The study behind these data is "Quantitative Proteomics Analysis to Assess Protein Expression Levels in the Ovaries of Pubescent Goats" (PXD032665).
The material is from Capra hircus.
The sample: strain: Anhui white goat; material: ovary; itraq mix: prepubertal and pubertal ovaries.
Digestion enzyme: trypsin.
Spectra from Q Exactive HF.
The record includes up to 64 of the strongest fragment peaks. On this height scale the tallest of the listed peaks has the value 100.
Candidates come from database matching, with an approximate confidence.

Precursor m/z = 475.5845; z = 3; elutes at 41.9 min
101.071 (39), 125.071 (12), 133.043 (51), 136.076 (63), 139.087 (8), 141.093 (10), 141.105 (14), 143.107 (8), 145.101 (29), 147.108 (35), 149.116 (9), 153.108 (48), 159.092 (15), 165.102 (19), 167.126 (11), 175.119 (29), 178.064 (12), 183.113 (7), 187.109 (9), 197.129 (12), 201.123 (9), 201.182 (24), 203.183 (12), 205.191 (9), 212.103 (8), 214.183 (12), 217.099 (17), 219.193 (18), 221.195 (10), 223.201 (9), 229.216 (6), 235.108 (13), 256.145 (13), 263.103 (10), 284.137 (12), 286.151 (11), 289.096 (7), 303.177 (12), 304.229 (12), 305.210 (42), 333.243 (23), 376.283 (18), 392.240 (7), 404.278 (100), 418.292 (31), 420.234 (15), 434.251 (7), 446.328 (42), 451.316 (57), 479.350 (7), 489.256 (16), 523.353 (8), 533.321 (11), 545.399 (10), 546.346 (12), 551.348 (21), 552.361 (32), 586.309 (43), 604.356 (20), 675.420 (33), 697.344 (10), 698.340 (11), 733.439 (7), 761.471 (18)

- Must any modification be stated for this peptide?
  Yes, record an iTRAQ 8-plex tag on the N-terminus and carbamidomethylation on C3.

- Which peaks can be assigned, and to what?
  b1+ = 404.278, imm C(cam) = 133.043, y4+ = 586.309, tag ion = 305.210, imm Q = 101.071, y1+ = 175.119, b2+ = 551.348, a1+ = 376.283, y3+ = 489.256, imm W = 159.092, y2+ = 303.177, y2-NH3+ = 286.151, y5-NH3+ = 697.344, a2+ = 523.353

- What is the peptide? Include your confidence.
  (itraq8)-VFC(cam)QPWQR
Probability: 0.99

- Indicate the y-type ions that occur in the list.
  y1, y2, y3 and y4.